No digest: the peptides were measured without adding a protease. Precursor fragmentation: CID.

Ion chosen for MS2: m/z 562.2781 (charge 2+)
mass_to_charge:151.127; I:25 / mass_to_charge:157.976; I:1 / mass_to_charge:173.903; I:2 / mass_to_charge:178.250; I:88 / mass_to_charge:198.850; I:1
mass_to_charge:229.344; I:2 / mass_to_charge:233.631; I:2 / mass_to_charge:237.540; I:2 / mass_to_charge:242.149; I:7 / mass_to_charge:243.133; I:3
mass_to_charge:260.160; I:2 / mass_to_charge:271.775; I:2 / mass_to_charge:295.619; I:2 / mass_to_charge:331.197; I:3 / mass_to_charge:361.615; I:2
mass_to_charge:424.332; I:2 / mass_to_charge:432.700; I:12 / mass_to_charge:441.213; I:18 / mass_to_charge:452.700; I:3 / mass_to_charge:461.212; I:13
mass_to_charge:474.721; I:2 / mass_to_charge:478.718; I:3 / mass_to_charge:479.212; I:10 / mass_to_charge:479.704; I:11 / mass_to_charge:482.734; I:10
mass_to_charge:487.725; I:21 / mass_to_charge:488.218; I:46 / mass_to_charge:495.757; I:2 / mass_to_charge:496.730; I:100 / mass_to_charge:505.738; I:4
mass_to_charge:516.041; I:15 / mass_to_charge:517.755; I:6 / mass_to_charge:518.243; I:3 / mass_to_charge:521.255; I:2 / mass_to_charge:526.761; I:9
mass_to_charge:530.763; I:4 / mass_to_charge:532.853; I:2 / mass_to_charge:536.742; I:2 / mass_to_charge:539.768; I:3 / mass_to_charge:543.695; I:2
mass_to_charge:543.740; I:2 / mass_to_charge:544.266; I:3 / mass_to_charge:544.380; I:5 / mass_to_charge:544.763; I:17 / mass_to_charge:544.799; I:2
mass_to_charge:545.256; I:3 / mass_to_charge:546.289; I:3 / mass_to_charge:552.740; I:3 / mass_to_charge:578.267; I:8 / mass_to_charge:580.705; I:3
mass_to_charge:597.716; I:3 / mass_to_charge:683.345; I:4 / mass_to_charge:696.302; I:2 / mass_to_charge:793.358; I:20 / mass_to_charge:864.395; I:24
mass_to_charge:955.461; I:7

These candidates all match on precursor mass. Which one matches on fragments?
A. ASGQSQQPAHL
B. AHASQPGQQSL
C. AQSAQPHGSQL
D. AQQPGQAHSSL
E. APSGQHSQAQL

The answer is APSGQHSQAQL, option E. Matched b and y fragment ions: 2 for A, 2 for B, 5 for C, 2 for D and 12 for E.

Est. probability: 0.99
Fragment ions: 260.160 y2 +QL, 331.197 y3 +A, 546.289 y5 +SQ, 683.345 y6 +H, 955.461 y9 +SGQ, 526.761 y10²⁺ +P, 441.213 b5, 578.267 b6 +H, 793.358 b8 +SQ, 864.395 b9 +A, 432.700 b9²⁺, 496.730 b10²⁺ +Q, 242.149 y2-H2O, 243.133 y2-NH3, 517.755 y10-H2O²⁺, 518.243 y10-NH3²⁺, 487.725 b10-H2O²⁺, 488.218 b10-NH3²⁺